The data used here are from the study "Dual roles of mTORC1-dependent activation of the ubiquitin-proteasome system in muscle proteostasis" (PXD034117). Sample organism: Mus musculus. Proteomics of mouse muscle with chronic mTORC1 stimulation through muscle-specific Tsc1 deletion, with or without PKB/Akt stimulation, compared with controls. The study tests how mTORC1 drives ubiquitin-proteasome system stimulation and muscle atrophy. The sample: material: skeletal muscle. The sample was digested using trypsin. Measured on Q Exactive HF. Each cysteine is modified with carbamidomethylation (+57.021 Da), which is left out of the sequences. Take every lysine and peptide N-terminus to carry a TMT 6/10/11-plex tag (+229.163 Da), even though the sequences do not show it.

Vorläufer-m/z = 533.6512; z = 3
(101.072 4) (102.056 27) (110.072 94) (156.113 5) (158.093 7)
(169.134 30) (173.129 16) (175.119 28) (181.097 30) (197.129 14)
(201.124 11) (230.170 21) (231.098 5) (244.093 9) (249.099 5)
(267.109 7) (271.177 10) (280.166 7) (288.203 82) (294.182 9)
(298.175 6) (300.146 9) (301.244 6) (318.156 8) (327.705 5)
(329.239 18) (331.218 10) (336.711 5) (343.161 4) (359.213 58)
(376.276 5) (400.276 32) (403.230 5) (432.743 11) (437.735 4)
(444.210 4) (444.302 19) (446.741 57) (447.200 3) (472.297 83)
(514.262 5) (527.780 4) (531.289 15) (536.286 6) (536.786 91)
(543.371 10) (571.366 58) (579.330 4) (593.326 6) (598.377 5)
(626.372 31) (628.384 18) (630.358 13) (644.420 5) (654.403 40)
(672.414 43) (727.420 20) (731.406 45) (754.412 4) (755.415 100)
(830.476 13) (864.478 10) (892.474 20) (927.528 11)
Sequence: EIVTPVTVQDLR
Reliability: firm, 99%
Modified residues: only the fixed ones; Share of listed intensity explained: 53%; Protein: Titin (Ttn, A2ASS6); Position in protein: 31511-31522; Neutral mass: 1597.932 Da; Order taken from the database: none
Fragment matches:
(101.072 4) [imm Q] (102.056 27) [imm E] (110.072 94) [?] (156.113 5) [?] (158.093 7) [y1-NH3]
(169.134 30) [int. PV-CO] (173.129 16) [int. VT-CO] (175.119 28) [y1] (181.097 30) [?] (197.129 14) [int. PV]
(201.124 11) [int. VT] (230.170 21) [tag ion] (231.098 5) [?] (244.093 9) [int. QD] (249.099 5) [?]
(267.109 7) [?] (271.177 10) [y2-NH3] (280.166 7) [int. VTP-H2O] (288.203 82) [y2] (294.182 9) [?]
(298.175 6) [int. VTP] (300.146 9) [?] (301.244 6) [?] (318.156 8) [?] (327.705 5) [?]
(329.239 18) [?] (331.218 10) [a1] (336.711 5) [?] (343.161 4) [int. VQD] (359.213 58) [b1]
(376.276 5) [?] (400.276 32) [?] (403.230 5) [y3] (432.743 11) [?] (437.735 4) [?]
(444.210 4) [int. TVQD] (444.302 19) [a2] (446.741 57) [?] (447.200 3) [?] (472.297 83) [b2]
(514.262 5) [y4-NH3] (527.780 4) [?] (531.289 15) [y4] (536.286 6) [?] (536.786 91) [?]
(543.371 10) [a3] (571.366 58) [b3] (579.330 4) [?] (593.326 6) [?] (598.377 5) [?]
(626.372 31) [?] (628.384 18) [?] (630.358 13) [y5] (644.420 5) [a4] (654.403 40) [b4-H2O]
(672.414 43) [b4] (727.420 20) [?] (731.406 45) [y6] (754.412 4) [?] (755.415 100) [?]
(830.476 13) [y7] (864.478 10) [?] (892.474 20) [?] (927.528 11) [y8]